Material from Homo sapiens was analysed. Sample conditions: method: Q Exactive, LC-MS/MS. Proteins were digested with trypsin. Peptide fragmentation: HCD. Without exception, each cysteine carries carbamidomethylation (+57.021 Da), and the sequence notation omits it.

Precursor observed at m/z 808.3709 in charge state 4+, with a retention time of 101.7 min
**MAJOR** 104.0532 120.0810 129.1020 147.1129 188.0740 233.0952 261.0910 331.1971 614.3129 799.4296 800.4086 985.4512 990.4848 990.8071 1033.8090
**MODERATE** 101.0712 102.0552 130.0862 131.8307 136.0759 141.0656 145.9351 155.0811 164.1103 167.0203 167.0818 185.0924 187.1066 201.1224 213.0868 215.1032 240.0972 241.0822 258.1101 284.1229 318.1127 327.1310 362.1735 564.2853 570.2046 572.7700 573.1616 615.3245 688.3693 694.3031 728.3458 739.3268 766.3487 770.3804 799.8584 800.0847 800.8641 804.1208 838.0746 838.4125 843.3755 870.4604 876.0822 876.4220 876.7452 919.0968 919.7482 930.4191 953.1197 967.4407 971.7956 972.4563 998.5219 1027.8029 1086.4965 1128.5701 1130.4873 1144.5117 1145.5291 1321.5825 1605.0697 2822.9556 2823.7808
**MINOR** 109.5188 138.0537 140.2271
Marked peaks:
147.1129 y1
331.1971 y3
614.3129 y6
799.4296 y8
870.4604 y9
998.5219 y10
564.2853 y11++
876.0822 y23+++
919.0968 y24+++
971.7956 y26+++
990.8071 y27+++
1033.8090 y28+++
261.0910 b2
318.1127 b3
967.4407 b26+++
129.1020 y1-H2O
130.0862 y1-NH3
233.0952 a2
804.1208 p-NH3++++
155.0811 PG internal
167.0818 PS-H2O internal
185.0924 PS internal
240.0972 EQ-H2O internal
258.1101 EQ internal
284.1229 PGE internal
101.0712 immonium Q
102.0552 immonium E
104.0532 immonium M
876.4220 y23+++ 13C
Call: MEGGTEN[+0.9840]DLRILEQEEEEEQAGKPGEPSK
Estimated confidence: 0.50
Competing matches: MEGGTENDLRILEQ[+0.9840]EEEEEQAGKPGEPSK, 0.35
The doubt is over which residue is modified.